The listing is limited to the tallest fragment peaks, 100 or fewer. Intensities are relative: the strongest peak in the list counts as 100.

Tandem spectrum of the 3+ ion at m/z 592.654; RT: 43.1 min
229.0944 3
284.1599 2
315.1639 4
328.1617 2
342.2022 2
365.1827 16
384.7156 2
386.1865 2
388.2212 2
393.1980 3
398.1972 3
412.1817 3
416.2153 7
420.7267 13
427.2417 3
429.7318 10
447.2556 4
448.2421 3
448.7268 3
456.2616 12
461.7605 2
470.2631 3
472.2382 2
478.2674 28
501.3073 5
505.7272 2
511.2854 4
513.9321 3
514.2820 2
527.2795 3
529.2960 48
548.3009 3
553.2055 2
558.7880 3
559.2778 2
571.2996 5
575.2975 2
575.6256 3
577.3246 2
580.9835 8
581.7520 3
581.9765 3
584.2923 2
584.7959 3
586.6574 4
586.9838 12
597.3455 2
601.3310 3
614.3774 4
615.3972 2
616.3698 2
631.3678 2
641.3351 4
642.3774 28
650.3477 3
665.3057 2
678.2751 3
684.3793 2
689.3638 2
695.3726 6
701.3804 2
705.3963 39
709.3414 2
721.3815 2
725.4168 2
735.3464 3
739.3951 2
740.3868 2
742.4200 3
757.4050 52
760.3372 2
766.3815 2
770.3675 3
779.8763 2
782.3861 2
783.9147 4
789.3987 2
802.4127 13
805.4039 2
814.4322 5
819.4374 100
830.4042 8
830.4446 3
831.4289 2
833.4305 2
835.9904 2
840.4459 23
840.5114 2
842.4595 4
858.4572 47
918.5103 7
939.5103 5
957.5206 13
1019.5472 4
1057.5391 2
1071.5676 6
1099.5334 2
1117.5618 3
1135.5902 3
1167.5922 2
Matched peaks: 229.0944 internal NN, 315.1639 b3, 328.1617 internal VNN, 342.2022 internal LID, 365.1827 y3, 398.1972 b4-H2O, 416.2153 b4, 420.7267 b8-H2O^2, 429.7318 b8^2, 470.2631 b9-H2O^2, 478.2674 y4, 511.2854 b5-H2O, 527.2795 b10-H2O^2, 529.2960 b5, 558.7880 y10-H2O^2, 559.2778 y10-NH3^2, 584.2923 b11-H2O^2, 584.7959 b11-NH3^2, 586.6574 prec-H2O^3, 586.9838 prec-NH3^3, 641.3351 b12-NH3^2, 642.3774 b6, 705.3963 y6, 739.3951 b7-H2O, 740.3868 b7-NH3, 757.4050 b7, 802.4127 y7-NH3, 819.4374 y7, 840.4459 b8-H2O, 858.4572 b8, 918.5103 y8, 939.5103 b9-H2O, 957.5206 b9, 1019.5472 y9, 1071.5676 b10, 1117.5618 y10-NH3, 1167.5922 b11-H2O
Match: KGETLIDTVNNILSMK
Reliability: confident
Modified residues: none
Chemical formula: C76H134N20O26S
Share of listed intensity explained: 73%
Backbone bonds with an ion: 10 of 15
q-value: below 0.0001
Measured neutral mass: 1774.940 Da

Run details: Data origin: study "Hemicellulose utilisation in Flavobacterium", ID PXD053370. The sample derives from Flavobacterium sp. F52. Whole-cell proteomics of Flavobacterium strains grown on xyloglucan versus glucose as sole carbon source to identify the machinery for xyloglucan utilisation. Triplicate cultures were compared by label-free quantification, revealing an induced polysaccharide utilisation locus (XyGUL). Experimental condition: material: whole cells; medium: minimal A medium with glucose. The enzyme used for digestion was trypsin. These spectra were measured on Orbitrap Fusion.